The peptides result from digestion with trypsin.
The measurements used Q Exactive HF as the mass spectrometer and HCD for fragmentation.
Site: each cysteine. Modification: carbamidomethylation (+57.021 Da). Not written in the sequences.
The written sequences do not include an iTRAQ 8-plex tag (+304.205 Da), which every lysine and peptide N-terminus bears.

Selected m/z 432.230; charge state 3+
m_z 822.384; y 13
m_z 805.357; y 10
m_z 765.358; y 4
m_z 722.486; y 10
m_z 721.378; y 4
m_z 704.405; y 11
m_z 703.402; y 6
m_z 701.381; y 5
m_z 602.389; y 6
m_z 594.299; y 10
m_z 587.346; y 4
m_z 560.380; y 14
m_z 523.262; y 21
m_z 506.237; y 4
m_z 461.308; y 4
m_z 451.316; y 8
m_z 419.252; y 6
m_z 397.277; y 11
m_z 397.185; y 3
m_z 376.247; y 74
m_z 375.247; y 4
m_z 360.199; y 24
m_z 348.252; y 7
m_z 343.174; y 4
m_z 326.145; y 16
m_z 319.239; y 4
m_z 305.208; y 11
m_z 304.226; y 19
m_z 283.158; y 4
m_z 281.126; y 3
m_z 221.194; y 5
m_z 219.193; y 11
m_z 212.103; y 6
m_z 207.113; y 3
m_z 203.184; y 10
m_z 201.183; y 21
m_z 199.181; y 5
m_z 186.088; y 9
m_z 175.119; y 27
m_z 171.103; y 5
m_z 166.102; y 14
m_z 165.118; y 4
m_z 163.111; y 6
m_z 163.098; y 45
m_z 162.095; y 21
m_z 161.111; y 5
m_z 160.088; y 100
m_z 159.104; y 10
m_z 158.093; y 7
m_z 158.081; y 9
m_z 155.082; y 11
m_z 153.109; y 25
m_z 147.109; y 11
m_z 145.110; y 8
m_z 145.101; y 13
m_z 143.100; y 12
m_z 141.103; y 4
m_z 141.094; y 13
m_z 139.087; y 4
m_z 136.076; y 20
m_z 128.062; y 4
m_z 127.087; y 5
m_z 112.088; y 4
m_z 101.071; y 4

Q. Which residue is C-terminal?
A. The residue is arginine (R).

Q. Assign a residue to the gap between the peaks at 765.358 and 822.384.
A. Gap of 57.026 observed, consistent with residue mass 57.021 for glycine (G).

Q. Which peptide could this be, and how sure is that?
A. APGGNAYGQR
How sure: high, 99%
Competing matches: none close

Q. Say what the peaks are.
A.
175.119,y1
360.199,y3
523.262,y4
594.299,y5
765.358,y7
822.384,y8
376.247,b1
587.346,b4
701.381,b5
158.093,y1-NH3
343.174,y3-NH3
506.237,y4-NH3
805.357,y8-NH3
348.252,a1
212.103,PGG internal
326.145,PGGN internal
397.185,PGGNA internal
101.071,imm. Q
112.088,imm. R-NH3
136.076,imm. Y

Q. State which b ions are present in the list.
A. b1, b4 and b5.

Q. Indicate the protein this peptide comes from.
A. Allophycocyanin-B (apcD, B0JUJ7), residues 67 to 76.

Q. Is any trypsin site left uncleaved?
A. Missed sites: 0.